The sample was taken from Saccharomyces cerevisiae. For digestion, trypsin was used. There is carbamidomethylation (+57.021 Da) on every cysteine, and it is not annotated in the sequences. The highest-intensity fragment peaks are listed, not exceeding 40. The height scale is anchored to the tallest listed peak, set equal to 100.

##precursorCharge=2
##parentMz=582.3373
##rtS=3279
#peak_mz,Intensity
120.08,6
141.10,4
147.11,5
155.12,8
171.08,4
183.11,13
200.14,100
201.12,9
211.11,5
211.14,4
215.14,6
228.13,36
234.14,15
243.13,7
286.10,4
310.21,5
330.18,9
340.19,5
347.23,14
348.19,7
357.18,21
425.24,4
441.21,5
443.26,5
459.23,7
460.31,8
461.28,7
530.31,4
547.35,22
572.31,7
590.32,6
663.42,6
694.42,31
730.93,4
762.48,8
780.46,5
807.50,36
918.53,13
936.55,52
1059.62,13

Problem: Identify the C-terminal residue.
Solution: Lysine (K).

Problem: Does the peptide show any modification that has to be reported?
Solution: None to report.

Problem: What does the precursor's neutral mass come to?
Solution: 1162.660 Da, found by subtracting 1.00728 from the m/z and multiplying the difference by 2.

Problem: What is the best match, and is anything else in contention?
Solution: NLELFSLLSK, 99%

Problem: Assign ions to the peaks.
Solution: 147.11 -> y1 +K | 234.14 -> y2 +S | 347.23 -> y3 +L | 460.31 -> y4 +L | 547.35 -> y5 +S | 694.42 -> y6 +F | 807.50 -> y7 +L | 936.55 -> y8 +E | 228.13 -> b2 +NL | 357.18 -> b3 +E | 918.53 -> y8-H2O | 211.11 -> b2-NH3 | 200.14 -> a2 | 183.11 -> int(SL-H2O) | 201.12 -> int(SL) | 215.14 -> int(LE-CO) | 243.13 -> int(LE) | 330.18 -> int(LFS-H2O) | 348.19 -> int(LFS) | 461.28 -> int(LFSL) | 120.08 -> imm F

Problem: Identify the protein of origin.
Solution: Exocyst complex component SEC5 (SEC5, P89102), residues 798 to 807.

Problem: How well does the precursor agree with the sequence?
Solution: The calculated m/z comes out at 582.3372, for an error of +0.2 ppm.

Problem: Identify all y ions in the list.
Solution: y1, y2, y3, y4, y5, y6, y7 and y8.

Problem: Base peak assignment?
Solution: m/z 200.14 is a2: the first 2 residues (NL), charge 1+, minus CO.